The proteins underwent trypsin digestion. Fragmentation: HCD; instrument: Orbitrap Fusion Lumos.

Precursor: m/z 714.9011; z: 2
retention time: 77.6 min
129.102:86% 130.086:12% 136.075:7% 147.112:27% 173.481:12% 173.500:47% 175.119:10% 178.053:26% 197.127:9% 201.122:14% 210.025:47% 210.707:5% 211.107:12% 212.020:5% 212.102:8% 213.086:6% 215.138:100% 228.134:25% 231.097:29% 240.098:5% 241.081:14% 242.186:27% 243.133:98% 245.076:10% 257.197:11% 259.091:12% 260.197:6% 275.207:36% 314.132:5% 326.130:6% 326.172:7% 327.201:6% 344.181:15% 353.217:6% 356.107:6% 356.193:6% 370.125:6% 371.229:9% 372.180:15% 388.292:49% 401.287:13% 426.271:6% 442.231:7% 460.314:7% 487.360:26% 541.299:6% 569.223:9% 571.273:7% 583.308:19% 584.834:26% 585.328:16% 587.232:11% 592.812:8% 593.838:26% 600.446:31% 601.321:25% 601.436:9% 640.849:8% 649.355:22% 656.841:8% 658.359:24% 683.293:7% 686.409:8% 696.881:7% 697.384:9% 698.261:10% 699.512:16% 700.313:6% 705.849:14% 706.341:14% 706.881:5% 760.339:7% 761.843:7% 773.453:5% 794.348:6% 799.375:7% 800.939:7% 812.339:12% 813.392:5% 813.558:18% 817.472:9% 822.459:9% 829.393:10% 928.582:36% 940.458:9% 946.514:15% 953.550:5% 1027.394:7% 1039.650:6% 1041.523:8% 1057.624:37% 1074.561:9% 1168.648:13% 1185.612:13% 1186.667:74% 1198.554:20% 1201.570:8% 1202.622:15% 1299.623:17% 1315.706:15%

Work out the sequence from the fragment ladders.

The uncharged mass of the precursor at m/z 714.9011 (2+) is 1427.788 Da.

y ions in order from the C-terminus, measured from water plus a proton (19.018):
y1 147.112: +128.094 = K
y2 275.207: +128.095 = K
y3 388.292: +113.085 = L/I
y4 487.360: +99.068 = V
y5 600.446: +113.086 = L/I
y6 699.512: +99.066 = V
y7 813.558: +114.046 = N
y8 928.582: +115.024 = D
y9 1057.624: +129.042 = E
y10 1186.667: +129.043 = E
y11 1315.706: +129.039 = E
From the end of the y ladder to the whole peptide (MH+): 113.09 = L/I

Take a proton (1.007) as the start and read the b series from the N-terminus:
b2 243.133: +242.126 = a mass that would fit E + L/I, or K + N
b3 372.180: +129.047 = E

The peptide LEEEDNVLVLKK is the match, with a theoretical mass of 1427.787 Da. Note that the steps do not separate L from I.

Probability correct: 0.99
Annotation:
129.102 y1-H2O
130.086 y1-NH3
147.112 y1
215.138 a2
231.097 internal-EE-CO
241.081 internal-EE-H2O
242.186 internal-LK
243.133 b2
245.076 internal-ED
257.197 y2-H2O
259.091 internal-EE
275.207 y2
327.201 internal-NVL
344.181 a3
372.180 b3
388.292 y3
426.271 internal-NVLV
442.231 internal-DNVL
487.360 y4
584.834 y10-H2O^2
585.328 y10-NH3^2
593.838 y10^2
600.446 y5
649.355 y11-H2O^2
658.359 y11^2
699.512 y6
813.558 y7
928.582 y8
1057.624 y9
1168.648 y10-H2O
1186.667 y10
1315.706 y11